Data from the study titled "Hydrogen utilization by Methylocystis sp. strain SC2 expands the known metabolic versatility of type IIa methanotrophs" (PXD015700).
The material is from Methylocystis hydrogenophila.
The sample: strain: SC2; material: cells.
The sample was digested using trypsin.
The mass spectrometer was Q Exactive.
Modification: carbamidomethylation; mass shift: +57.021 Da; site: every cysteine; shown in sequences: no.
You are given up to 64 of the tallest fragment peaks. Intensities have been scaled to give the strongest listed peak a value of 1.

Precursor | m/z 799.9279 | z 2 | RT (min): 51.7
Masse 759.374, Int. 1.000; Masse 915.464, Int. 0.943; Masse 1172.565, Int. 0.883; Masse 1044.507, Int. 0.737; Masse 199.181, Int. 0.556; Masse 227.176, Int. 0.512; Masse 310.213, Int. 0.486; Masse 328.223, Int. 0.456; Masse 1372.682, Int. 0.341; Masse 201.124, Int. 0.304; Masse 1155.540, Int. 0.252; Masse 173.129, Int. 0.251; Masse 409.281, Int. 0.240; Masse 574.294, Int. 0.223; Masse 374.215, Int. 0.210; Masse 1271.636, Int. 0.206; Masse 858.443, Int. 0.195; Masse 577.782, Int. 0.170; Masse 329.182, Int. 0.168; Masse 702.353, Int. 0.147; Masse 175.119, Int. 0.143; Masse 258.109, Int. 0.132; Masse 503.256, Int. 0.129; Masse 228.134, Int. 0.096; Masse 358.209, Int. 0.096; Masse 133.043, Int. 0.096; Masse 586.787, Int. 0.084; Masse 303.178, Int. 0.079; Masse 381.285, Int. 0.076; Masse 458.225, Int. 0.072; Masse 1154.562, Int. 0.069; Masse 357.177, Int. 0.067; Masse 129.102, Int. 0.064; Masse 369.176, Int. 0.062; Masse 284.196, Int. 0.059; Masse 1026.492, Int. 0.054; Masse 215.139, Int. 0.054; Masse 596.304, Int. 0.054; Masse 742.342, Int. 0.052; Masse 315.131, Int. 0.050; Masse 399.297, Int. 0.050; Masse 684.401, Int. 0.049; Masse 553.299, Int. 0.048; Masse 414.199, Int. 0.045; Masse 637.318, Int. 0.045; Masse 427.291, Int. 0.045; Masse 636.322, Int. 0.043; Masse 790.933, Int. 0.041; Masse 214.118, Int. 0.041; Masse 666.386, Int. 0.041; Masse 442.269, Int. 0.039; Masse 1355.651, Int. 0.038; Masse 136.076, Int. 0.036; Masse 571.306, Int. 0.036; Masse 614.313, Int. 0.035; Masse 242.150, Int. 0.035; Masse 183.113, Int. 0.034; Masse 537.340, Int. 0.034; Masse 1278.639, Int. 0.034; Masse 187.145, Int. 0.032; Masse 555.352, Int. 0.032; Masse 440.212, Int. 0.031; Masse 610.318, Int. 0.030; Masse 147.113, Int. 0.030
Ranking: unidentified
Observed mass: 1597.841 Da